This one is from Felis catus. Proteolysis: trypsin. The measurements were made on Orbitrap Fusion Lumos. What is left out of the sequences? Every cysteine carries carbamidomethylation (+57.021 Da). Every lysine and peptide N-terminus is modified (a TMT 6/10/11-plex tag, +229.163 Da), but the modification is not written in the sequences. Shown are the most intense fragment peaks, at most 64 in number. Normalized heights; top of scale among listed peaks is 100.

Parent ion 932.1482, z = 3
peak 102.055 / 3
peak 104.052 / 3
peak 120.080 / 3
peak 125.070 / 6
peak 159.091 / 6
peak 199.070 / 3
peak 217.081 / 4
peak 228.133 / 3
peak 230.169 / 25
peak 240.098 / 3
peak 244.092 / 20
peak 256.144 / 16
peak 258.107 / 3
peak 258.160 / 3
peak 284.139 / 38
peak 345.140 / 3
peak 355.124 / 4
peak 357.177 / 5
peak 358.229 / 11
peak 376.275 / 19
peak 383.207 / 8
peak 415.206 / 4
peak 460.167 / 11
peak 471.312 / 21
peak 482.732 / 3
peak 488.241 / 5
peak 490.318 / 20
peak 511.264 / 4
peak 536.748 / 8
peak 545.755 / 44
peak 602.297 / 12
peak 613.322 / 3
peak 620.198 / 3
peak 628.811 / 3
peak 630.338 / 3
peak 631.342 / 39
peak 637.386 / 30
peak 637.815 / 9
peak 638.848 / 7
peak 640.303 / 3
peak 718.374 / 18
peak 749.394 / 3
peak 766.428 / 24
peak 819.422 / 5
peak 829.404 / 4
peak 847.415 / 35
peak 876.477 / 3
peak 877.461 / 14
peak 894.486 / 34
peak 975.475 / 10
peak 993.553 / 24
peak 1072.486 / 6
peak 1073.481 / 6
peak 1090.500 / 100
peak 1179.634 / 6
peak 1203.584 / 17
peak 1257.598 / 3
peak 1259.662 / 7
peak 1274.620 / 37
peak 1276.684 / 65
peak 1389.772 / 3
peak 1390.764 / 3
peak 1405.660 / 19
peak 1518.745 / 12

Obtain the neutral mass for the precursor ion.
The expression (m/z − 1.00728) × 3 evaluates to 2793.423 Da.

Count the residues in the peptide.
19 residues long.

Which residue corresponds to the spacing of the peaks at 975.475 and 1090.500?
The difference is 115.025, which corresponds to aspartate (D), residue mass 115.027.

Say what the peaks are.
376.275	y1
490.318	y2
637.386	y3
766.428	y4
894.486	y5
993.553	y6
1179.634	y7
1276.684	y8
638.848	y8(2+)
1389.772	y9
358.229	b1
471.312	b2
631.342	b3
718.374	b4
847.415	b5
975.475	b6
1090.500	b7
1203.584	b8
1274.620	b9
1405.660	b10
1518.745	b11
876.477	y5-H2O
877.461	y5-NH3
1259.662	y8-NH3
630.338	y8-NH3(2+)
829.404	b5-H2O
1072.486	b7-H2O
1073.481	b7-NH3
1257.598	b9-NH3
819.422	a5
199.070	int SE-H2O
217.081	int SE
228.133	int VQ
240.098	int EQ-H2O
244.092	int QD
256.144	int PW-CO
258.107	int EQ
284.139	int PW
345.140	int SEQ
357.177	int QDL
383.207	int PWV
460.167	int SEQD
511.264	int PWVQ
640.303	int PWVQE
102.055	immonium E
104.052	immonium M
120.080	immonium F
159.091	immonium W
230.169	cleaved tag

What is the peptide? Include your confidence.
QLCSEQDLAMLPWVQEFNK (very strong, 99%)

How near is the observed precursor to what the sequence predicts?
Against the calculated m/z of 932.1485, the error is -0.3 ppm.

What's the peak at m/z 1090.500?
That's b7 at m/z 1090.500, in other words the first 7 residues (QLCSEQD), charge 1+.

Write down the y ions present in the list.
y1, y2, y3, y4, y5, y6, y7, y8 and y9.